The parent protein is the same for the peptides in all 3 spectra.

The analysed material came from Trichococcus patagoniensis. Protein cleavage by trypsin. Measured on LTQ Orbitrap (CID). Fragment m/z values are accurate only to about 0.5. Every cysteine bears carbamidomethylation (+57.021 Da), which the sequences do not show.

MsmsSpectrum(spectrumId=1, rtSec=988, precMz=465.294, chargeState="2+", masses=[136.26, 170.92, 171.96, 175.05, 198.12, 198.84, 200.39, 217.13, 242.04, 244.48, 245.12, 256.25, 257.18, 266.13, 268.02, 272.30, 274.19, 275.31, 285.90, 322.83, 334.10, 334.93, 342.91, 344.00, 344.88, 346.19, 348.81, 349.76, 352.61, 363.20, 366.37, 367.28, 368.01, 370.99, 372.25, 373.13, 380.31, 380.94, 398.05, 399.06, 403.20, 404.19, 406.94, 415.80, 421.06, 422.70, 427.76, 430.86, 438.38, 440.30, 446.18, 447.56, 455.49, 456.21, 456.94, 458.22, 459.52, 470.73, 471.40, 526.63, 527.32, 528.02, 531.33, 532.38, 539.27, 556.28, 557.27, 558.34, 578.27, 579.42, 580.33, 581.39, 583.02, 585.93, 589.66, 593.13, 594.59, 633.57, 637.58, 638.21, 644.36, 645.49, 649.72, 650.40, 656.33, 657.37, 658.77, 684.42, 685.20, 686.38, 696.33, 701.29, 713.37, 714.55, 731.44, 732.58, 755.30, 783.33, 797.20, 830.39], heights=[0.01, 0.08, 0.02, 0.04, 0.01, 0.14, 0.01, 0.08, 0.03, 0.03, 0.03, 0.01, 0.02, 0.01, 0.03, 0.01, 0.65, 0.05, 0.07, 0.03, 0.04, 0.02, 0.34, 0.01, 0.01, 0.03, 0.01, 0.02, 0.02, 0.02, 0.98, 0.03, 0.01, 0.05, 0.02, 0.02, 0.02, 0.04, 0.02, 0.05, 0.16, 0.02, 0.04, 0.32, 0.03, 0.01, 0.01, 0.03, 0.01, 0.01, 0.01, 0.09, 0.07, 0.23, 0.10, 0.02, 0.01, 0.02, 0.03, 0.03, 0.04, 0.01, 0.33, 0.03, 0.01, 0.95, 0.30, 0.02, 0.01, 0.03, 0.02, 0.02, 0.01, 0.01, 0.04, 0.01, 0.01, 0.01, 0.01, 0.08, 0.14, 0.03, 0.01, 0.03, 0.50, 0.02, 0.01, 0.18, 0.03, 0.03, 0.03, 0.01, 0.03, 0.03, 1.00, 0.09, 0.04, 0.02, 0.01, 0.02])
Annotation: y1 +R 175.05, y2 +V 274.19, y3 +E 403.20, y4 +K 531.33, y5 +L 644.36, y6 +S 731.44, y6^2 366.37, y7 +V 830.39, y7^2 415.80, b5 527.32, b6 +E 656.33, y6-H2O 713.37, b6-H2O 638.21, p-H2O^2 456.21, y3 iso1 404.19, y4 iso1 532.38, y5 iso1 645.49, b6 iso1 657.37, y6 iso1 732.58
Best match: VVSLKEVR
Confidence in the match: 0.99

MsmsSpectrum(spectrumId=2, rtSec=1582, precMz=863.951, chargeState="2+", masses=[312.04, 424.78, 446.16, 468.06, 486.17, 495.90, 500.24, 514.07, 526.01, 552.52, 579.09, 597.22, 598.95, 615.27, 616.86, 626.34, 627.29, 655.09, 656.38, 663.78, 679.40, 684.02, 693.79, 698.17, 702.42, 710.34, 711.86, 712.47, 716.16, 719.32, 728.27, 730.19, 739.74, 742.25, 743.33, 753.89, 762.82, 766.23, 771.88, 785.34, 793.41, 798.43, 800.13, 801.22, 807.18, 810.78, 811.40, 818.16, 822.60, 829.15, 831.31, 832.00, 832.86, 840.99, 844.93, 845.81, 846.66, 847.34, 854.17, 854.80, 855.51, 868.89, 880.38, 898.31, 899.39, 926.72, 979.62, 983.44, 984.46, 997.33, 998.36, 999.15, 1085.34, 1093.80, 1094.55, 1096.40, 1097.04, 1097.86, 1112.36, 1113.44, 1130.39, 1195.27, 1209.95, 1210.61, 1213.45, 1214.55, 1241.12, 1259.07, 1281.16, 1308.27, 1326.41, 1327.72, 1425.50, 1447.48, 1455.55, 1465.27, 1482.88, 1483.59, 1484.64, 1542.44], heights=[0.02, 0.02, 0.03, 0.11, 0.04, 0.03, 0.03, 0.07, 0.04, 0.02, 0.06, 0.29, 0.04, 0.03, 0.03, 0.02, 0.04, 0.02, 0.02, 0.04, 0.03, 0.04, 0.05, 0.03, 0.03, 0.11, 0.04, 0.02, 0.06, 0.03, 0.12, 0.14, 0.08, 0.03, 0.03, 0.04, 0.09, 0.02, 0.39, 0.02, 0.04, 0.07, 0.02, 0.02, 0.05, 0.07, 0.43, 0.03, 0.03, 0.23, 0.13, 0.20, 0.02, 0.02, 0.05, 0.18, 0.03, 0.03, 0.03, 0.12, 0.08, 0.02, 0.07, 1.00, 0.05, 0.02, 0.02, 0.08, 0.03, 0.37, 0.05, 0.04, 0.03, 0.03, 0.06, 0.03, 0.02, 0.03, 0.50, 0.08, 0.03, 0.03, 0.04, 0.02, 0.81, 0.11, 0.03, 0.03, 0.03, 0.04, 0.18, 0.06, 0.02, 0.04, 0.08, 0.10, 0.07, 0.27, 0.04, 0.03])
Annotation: y4 468.06, y6 +IE 710.34, y7 +T 811.40, y8 +S 898.31, y9 +V 997.33, y10 +D 1112.36, y11 +T 1213.45, y12 +L 1326.41, y13^2 +E 728.27, y14^2 +S 771.88, b5 514.07, b6 +T 615.27, b7 +D 730.19, b8 +V 829.15, b11 +STI 1130.39, b14 +ESH 1483.59, y5-H2O 579.09, y8-H2O 880.38, y14-H2O^2 762.82, a5 486.17, y5 or b6-H2O 597.22, p-H2O^2 854.80, y8 iso1 899.39, y9 iso1 998.36, y10 iso1 1113.44, y11 iso1 1214.55, b14 iso1 1484.64
Best match: LASELTDVSTIESHPK
Confidence in the match: 0.99

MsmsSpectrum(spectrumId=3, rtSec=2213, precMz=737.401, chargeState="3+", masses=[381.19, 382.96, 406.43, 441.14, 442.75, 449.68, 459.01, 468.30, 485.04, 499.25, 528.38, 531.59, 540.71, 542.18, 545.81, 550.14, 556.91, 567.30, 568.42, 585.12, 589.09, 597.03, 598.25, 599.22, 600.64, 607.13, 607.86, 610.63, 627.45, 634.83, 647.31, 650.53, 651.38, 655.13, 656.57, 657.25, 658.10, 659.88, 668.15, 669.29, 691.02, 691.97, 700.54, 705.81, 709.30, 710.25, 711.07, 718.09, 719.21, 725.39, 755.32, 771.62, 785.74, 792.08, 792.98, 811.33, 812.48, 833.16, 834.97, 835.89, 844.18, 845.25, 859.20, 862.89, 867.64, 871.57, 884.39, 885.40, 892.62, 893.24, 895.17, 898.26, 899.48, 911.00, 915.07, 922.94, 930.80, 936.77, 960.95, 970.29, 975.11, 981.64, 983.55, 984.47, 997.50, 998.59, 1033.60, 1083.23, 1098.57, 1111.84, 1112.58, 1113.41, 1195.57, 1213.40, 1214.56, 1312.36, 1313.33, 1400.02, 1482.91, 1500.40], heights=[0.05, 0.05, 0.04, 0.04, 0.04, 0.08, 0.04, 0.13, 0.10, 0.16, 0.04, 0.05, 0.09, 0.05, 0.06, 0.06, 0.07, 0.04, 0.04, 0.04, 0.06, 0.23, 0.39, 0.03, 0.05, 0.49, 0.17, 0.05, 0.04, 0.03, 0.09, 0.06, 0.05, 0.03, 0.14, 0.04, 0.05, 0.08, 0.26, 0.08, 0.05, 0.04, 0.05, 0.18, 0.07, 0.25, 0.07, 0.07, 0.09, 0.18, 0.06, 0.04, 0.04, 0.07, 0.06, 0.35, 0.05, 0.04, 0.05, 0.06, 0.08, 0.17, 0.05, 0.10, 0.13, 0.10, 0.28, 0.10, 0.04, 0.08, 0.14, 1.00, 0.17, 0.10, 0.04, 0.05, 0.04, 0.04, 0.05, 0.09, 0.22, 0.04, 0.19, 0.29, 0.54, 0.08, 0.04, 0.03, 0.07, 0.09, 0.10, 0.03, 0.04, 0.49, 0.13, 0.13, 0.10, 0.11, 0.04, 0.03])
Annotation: y4 468.30, y5 +E 597.03, y6 +I 710.25, y7 +T 811.33, y8 +S 898.26, y10 +DV 1112.58, b6 668.15, b7 +S 755.32, b8 +E 884.39, b10 +LT 1098.57, b12 +DV 1312.36, b16^2 871.57, b18^2 +SH 984.47, y13-H2O^2 719.21, b10-H2O^2 540.71, b16-H2O^2 862.89, b9^2 or y9^2 499.25, b11-H2O^2 or y11-H2O^2 598.25, y11^2 or b11^2 607.13, b12^2 or b18^3 656.57, y9 or b9 997.50, y11 or b11 1213.40, b6 iso1 669.29, y6 iso1 711.07, y7 iso1 812.48, b8 iso1 885.40, y10 iso1 1113.41, b12 iso1 1313.33
Best match: VLDRLASELTDVSTIESHPK
Confidence in the match: 0.99

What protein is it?
Translation initiation factor IF-3 (infC, A0A2T5IQY1).

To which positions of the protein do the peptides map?
VVSLKEVR (78-85), VLDRLASELTDVSTIESHPK (132-151), LASELTDVSTIESHPK (136-151).

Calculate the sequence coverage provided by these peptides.
28 of 167 residues, which is 17%.